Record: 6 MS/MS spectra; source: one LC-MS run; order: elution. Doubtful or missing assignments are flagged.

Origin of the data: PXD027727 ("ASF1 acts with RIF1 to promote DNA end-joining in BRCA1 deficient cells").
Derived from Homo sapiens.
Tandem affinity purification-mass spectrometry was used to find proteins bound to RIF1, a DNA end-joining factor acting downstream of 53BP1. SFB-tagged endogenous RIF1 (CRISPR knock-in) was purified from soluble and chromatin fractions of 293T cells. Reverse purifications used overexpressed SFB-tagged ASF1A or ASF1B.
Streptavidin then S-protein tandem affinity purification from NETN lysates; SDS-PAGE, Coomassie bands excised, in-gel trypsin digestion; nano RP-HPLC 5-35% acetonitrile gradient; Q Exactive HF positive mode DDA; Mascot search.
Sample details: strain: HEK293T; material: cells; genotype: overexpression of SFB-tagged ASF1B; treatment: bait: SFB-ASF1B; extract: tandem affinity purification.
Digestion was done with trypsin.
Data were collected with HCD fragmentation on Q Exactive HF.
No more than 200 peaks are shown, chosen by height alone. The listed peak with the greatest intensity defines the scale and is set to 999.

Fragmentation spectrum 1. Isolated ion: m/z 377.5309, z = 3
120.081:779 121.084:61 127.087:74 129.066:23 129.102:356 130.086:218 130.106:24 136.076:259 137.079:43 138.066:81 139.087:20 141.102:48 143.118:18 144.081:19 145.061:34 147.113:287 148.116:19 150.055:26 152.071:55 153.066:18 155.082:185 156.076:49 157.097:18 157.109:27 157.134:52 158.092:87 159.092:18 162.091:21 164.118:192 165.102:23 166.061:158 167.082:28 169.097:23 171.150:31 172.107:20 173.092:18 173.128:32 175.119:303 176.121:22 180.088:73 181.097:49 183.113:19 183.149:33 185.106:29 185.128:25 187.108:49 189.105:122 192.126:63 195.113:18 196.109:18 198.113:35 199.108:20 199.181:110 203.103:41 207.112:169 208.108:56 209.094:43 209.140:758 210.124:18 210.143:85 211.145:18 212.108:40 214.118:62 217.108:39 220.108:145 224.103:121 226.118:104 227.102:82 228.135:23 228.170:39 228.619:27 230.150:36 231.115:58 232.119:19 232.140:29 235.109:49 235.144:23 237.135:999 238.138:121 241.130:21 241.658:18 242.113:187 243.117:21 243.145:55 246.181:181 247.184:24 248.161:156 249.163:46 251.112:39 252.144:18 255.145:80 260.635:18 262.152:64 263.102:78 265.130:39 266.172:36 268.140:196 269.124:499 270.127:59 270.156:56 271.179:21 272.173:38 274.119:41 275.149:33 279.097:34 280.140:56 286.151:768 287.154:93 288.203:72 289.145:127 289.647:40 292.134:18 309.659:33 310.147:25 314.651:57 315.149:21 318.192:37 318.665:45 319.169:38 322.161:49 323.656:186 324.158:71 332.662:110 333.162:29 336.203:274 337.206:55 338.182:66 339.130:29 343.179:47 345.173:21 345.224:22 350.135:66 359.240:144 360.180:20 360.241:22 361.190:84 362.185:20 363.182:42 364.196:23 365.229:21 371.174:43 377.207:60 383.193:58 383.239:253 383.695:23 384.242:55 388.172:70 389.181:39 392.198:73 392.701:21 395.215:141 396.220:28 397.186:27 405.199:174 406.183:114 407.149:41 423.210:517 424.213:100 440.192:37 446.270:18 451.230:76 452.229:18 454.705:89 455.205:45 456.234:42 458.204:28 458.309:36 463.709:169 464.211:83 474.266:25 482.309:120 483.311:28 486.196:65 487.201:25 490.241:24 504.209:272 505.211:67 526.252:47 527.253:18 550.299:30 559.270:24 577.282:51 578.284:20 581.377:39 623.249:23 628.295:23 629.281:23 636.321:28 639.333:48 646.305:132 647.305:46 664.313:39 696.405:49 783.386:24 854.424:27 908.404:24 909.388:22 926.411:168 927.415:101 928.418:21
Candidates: not identified

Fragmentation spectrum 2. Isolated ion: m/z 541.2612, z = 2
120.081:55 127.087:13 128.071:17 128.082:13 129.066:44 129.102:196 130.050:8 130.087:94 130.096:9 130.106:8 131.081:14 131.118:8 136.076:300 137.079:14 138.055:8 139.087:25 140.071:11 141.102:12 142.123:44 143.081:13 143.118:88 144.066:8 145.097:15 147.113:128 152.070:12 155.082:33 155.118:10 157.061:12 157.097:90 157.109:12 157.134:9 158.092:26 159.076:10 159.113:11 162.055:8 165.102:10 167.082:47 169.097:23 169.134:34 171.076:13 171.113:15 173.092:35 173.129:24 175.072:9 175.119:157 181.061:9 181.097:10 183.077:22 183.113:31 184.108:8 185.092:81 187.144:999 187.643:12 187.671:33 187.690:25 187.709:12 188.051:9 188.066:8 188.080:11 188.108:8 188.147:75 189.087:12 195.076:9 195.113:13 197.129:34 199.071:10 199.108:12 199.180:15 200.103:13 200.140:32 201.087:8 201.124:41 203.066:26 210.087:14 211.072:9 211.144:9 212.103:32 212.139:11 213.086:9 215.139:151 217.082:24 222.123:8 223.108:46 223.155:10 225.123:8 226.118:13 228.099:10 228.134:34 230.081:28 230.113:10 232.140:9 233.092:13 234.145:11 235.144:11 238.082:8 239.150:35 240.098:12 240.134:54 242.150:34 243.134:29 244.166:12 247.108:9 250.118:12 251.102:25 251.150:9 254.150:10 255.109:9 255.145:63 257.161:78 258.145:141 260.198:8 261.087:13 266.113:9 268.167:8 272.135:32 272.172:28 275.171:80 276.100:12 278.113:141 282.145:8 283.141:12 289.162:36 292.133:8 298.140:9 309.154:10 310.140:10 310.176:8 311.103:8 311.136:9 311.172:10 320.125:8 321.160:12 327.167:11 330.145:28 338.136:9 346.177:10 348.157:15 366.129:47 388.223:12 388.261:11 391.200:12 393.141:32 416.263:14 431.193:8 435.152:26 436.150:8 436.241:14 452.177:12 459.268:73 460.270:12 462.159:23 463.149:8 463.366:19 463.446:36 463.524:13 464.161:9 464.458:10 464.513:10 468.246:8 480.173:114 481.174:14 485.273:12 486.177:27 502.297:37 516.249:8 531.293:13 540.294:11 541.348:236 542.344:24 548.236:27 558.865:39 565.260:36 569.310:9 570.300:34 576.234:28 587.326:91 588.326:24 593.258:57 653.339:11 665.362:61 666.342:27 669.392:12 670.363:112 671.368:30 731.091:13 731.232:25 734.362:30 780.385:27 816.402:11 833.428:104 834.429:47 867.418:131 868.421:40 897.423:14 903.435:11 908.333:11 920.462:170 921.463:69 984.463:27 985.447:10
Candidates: {"PSYM[Oxidation]QAVNR": "99%"}
Modified residues: oxidation on M4
Precursor mass error: +5.2 ppm
Intensity explained: 24%
Organism: Homo sapiens
Peak labels: imm. Y at 136.076 | imm. Y iso1 at 137.079 | a2+ at 157.097 | y1-H2O+ at 157.109 | y1-NH3+ at 158.092 | b2-H2O+ at 167.082 | y1+ at 175.119 | b2+ at 185.092 | y2-NH3+ at 272.135 | y2+ at 289.162 | b3-H2O+ at 330.145 | b3+ at 348.157 | b4-CH4SO+ at 431.193 | y4+ at 459.268 | y4+ iso1 at 460.270 | y5-NH3+ at 570.300 | y5+ at 587.326 | y5+ iso1 at 588.326 | y6-CH4SO+ at 670.363 | y6-CH4SO+ iso1 at 671.368 | y6+ at 734.362 | y7-CH4SO+ at 833.428 | y7-CH4SO+ iso1 at 834.429 | y7+ at 897.423 | y8-CH4SO+ at 920.462 | y8-CH4SO+ iso1 at 921.463 | y8+ at 984.463

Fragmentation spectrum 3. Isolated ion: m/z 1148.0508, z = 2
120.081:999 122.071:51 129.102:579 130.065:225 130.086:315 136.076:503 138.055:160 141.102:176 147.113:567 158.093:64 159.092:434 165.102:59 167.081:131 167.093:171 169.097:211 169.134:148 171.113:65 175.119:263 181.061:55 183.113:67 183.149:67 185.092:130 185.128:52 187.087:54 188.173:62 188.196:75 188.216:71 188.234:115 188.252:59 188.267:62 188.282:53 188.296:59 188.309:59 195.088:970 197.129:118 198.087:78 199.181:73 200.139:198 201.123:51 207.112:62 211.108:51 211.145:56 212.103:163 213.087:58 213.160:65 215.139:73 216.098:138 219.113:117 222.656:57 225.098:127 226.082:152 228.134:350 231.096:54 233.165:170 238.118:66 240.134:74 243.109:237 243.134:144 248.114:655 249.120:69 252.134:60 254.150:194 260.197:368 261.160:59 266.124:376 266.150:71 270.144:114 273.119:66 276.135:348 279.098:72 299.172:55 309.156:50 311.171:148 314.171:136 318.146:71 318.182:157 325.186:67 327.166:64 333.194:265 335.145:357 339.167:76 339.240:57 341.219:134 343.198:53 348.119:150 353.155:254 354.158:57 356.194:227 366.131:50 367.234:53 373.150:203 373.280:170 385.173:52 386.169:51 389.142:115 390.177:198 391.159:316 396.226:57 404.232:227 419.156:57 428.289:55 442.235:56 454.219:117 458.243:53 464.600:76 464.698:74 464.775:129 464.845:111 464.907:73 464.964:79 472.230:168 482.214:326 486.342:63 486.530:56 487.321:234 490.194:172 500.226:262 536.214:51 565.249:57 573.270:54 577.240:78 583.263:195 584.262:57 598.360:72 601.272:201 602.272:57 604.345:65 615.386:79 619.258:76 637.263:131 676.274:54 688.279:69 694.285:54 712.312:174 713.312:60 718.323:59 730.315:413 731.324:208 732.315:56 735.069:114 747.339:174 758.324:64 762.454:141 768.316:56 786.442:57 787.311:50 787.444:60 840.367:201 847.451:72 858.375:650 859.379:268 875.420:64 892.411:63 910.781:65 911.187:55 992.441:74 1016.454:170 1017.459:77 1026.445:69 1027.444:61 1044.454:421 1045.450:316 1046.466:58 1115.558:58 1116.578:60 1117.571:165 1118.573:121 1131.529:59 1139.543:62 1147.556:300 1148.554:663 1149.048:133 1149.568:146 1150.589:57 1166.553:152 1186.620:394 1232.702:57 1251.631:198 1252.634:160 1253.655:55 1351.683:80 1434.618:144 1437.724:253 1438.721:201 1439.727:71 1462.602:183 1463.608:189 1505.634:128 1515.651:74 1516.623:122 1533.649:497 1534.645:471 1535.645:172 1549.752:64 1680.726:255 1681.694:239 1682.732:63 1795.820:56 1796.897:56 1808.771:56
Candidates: {"HGASFTEQWTD[Dehydrated]GYAFQNLIK": "60%", "HGASFTEQWT[Dehydrated]DGYAFQNLIK": "25%"}
Organism: Homo sapiens
Peak labels (first sequence): imm. F at 120.081 | y1-H2O+ at 129.102 | y1-NH3+ at 130.086 | imm. Y at 136.076 | y1+ at 147.113 | imm. W at 159.092 | a2+ at 167.093 | b2+ at 195.088 | internal GAS-H2O at 198.087 | internal NL-CO at 200.139 | internal TE-H2O at 213.087 | internal GAS at 216.098 | internal AF at 219.113 | internal NL at 228.134 | internal TE at 231.096 | internal QN at 243.109 | b3-H2O+ at 248.114 | b3-H2O+ iso1 at 249.120 | y2+ at 260.197 | b3+ at 266.124 | internal FQ at 276.135 | b4-H2O+ at 335.145 | internal NLI at 341.219 | b4+ at 353.155 | b4+ iso1 at 354.158 | internal QNL at 356.194 | y3+ at 373.280 | internal FQN at 390.177 | internal TD[Dehydrated]GY at 419.156 | a5+ at 472.230 | b5-H2O+ at 482.214 | y4+ at 487.321 | b5+ at 500.226 | b6-H2O+ at 583.263 | b6-H2O+ iso1 at 584.262 | y5-NH3+ at 598.360 | b6+ at 601.272 | b6+ iso1 at 602.272 | y5+ at 615.386 | b7-H2O+ at 712.312 | b7-H2O+ iso1 at 713.312 | b7+ at 730.315 | b7+ iso1 at 731.324 | b14-H2O++ at 758.324 | y6+ at 762.454 | b8-H2O+ at 840.367 | b8+ at 858.375 | b8+ iso1 at 859.379 | a9+ at 1016.454 | a9+ iso1 at 1017.459 | b9-H2O+ at 1026.445 | b9-H2O+ iso1 at 1027.444 | b9+ at 1044.454 | b9+ iso1 at 1045.450 | p-NH3++ at 1139.543 | y10+ at 1150.589 | y11+ at 1251.631 | y11+ iso1 at 1252.634 | a13+ at 1434.618 | y12+ at 1437.724 | y12+ iso1 at 1438.721 | y12+ iso2 at 1439.727 | b13+ at 1462.602 | b13+ iso1 at 1463.608 | b14-H2O+ at 1515.651 | b14-NH3+ at 1516.623 | b14+ at 1533.649 | b14+ iso1 at 1534.645 | b14+ iso2 at 1535.645 | b15+ at 1680.726 | b16+ at 1808.771

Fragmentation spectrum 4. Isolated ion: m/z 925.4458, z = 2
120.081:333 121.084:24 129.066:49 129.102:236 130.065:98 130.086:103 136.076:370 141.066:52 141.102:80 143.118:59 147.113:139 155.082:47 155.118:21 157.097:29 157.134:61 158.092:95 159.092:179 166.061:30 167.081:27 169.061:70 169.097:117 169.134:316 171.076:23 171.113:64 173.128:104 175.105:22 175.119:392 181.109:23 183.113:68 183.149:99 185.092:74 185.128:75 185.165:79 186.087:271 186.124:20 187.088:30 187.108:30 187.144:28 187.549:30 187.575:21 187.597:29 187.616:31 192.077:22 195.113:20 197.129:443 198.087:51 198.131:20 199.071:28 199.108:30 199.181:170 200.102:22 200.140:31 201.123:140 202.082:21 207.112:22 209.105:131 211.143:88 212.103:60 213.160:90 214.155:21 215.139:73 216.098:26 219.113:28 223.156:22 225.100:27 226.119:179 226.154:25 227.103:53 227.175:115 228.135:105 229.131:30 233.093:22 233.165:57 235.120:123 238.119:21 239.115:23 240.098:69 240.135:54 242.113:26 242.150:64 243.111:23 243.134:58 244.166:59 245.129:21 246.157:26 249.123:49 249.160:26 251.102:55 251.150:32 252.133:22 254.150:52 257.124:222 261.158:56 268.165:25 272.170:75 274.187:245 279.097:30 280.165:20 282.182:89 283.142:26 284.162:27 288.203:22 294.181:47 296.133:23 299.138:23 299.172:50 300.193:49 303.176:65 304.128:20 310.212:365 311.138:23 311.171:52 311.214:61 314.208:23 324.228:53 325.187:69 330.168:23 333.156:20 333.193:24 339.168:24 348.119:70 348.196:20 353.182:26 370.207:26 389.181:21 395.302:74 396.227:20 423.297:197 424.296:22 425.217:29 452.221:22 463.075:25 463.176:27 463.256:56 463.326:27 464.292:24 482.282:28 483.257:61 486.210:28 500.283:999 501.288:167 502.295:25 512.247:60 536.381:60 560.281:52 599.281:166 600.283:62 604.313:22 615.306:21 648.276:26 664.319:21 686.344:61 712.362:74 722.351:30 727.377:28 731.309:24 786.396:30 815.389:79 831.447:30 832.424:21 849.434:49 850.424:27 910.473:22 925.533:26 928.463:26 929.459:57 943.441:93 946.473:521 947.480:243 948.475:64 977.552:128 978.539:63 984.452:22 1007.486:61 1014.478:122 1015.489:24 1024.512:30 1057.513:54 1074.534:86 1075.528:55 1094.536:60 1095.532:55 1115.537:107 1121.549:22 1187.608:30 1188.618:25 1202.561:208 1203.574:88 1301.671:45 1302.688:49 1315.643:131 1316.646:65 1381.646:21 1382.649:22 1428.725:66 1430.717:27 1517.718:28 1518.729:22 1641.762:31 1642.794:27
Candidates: {"GQFSENLQPHISSYSR": "99%"}
Modified residues: none
Precursor mass error: +0.8 ppm
Intensity explained: 22%
Organism: Homo sapiens
Peak labels: imm. F at 120.081 | imm. F iso1 at 121.084 | imm. Y at 136.076 | a2+ at 158.092 | b2-NH3+ at 169.061 | y1+ at 175.119 | b2+ at 186.087 | b3+ at 333.156 | y3+ at 425.217 | y4+ at 512.247 | y5+ at 599.281 | y5+ iso1 at 600.283 | y6+ at 712.362 | y8-H2O+ at 928.463 | y8-NH3+ at 929.459 | y8+ at 946.473 | y8+ iso1 at 947.480 | y8+ iso2 at 948.475 | b9-NH3+ at 984.452 | y9-NH3+ at 1057.513 | y9+ at 1074.534 | y9+ iso1 at 1075.528 | y10+ at 1187.608 | y10+ iso1 at 1188.618 | y11+ at 1301.671 | y12+ at 1430.717 | y13+ at 1517.718 | y13+ iso1 at 1518.729

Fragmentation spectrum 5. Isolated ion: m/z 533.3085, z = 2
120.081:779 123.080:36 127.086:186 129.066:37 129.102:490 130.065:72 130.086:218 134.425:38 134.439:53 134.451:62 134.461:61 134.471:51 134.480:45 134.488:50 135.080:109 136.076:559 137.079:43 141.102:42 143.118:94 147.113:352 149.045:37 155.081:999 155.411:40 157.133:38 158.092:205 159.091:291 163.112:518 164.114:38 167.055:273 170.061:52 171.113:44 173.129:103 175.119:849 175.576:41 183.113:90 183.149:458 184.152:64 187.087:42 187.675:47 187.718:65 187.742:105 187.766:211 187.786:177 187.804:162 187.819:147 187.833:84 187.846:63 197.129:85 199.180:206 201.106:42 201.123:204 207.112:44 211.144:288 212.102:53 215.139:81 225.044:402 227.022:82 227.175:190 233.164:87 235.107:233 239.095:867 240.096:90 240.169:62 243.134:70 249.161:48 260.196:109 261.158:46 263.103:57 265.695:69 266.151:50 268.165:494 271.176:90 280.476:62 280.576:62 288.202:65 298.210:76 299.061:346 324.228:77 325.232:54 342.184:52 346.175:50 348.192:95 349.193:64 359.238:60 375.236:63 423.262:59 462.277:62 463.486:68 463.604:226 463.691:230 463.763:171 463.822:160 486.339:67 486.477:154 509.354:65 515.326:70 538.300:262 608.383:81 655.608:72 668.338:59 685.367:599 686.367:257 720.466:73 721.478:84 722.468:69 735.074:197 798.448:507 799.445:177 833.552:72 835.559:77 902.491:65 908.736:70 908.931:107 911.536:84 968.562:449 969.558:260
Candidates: {"PGLLFYSLR": "99%"}
Modified residues: none
Precursor mass error: +0.5 ppm
Intensity explained: 38%
Organism: Homo sapiens
Peak labels: imm. F at 120.081 | a2+ at 127.086 | imm. Y at 136.076 | imm. Y iso1 at 137.079 | b2+ at 155.081 | y1-NH3+ at 158.092 | y1+ at 175.119 | a3+ at 240.169 | b3+ at 268.165 | y2-NH3+ at 271.176 | y2+ at 288.202 | y3+ at 375.236 | y4+ at 538.300 | y5-NH3+ at 668.338 | y5+ at 685.367 | y5+ iso1 at 686.367 | y6+ at 798.448 | y6+ iso1 at 799.445 | y7+ at 911.536 | y8+ at 968.562 | y8+ iso1 at 969.558

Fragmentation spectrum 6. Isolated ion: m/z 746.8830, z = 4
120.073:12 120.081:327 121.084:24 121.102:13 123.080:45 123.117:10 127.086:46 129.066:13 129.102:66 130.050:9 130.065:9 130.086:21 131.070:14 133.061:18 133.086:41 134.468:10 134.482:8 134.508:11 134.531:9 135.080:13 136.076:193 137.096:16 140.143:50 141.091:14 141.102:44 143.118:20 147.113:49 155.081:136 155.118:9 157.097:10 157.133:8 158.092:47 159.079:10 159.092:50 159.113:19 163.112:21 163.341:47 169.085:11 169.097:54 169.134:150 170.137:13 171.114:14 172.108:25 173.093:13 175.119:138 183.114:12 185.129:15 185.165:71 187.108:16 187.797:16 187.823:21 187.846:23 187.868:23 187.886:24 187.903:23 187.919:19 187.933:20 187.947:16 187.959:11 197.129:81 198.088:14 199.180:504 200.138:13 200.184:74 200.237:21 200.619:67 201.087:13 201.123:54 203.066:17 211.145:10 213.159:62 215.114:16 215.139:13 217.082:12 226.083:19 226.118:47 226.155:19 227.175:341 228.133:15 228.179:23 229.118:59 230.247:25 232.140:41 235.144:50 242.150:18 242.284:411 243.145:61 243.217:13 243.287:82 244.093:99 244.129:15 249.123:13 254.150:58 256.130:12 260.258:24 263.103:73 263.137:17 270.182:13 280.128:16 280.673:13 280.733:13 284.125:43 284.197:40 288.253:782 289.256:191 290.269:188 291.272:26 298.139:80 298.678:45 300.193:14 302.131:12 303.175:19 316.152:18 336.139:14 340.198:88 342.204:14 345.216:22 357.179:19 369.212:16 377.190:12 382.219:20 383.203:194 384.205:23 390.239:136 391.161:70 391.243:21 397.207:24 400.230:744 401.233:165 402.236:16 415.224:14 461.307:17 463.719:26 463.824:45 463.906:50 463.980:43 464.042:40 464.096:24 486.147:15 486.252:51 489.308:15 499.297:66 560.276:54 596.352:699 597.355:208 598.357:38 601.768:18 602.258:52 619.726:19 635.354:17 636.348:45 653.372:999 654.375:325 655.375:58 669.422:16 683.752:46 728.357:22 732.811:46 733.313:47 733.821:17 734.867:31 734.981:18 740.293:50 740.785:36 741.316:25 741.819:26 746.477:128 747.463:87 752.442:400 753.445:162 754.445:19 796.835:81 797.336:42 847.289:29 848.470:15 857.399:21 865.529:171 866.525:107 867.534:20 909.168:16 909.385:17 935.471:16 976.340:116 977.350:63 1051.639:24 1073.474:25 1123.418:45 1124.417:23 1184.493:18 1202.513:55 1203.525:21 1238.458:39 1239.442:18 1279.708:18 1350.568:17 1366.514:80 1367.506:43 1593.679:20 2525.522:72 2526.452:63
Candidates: {"IIYVGSAESEEFDQILDSVLVGPVPAGR + an aluminium ion in place of three protons (+23.958 Da) (site open)": "90%"}
Organism: Homo sapiens
Peak labels: imm. F at 120.081 | imm. F iso1 at 121.084 | internal GP-CO at 127.086 | internal AG at 129.066 | internal VG-CO at 129.102 | imm. Y at 136.076 | internal PA-CO at 141.102 | internal GP at 155.081 | internal VG at 157.097 | y1-NH3+ at 158.092 | internal SV-CO at 159.113 | internal PA at 169.097 | internal PV-CO at 169.134 | internal PV-CO iso1 at 170.137 | y1+ at 175.119 | internal VL-CO at 185.165 | internal SV at 187.108 | internal PV at 197.129 | a2+ at 199.180 | a2+ iso1 at 200.184 | y4++ at 200.619 | internal LD-CO at 201.123 | internal DS at 203.066 | internal VL at 213.159 | y2-NH3+ at 215.114 | internal SE at 217.082 | internal PAG at 226.118 | b2+ at 227.175 | b2+ iso1 at 228.179 | internal LD at 229.118 | y2+ at 232.140 | internal YV-CO at 235.144 | internal QI at 242.150 | internal DQ at 244.093 | internal VGS at 244.129 | internal VGP at 254.150 | internal FD at 263.103 | internal YV at 263.137 | internal LVG at 270.182 | internal LDS-H2O at 298.139 | y6++ at 298.678 | internal SVL at 300.193 | y3+ at 303.175 | internal LDS at 316.152 | internal ILD at 342.204 | internal DQI at 357.179 | y4-H2O+ at 382.219 | y4-NH3+ at 383.203 | y4-NH3+ iso1 at 384.205 | b3+ at 390.239 | internal FDQ at 391.161 | b3+ iso1 at 391.243 | y4+ at 400.230 | y4+ iso1 at 401.233 | y4+ iso2 at 402.236 | b4+ at 489.308 | y5+ at 499.297 | y6+ at 596.352 | y6+ iso1 at 597.355 | y6+ iso2 at 598.357 | y7-NH3+ at 636.348 | y7+ at 653.372 | y7+ iso1 at 654.375 | y7+ iso2 at 655.375 | y8+ at 752.442 | y8+ iso1 at 753.445 | y8+ iso2 at 754.445 | b8+ at 857.399 | y9+ at 865.529 | y9+ iso1 at 866.525 | y9+ iso2 at 867.534 | b10+ at 1073.474 | b11+ at 1202.513 | b11+ iso1 at 1203.525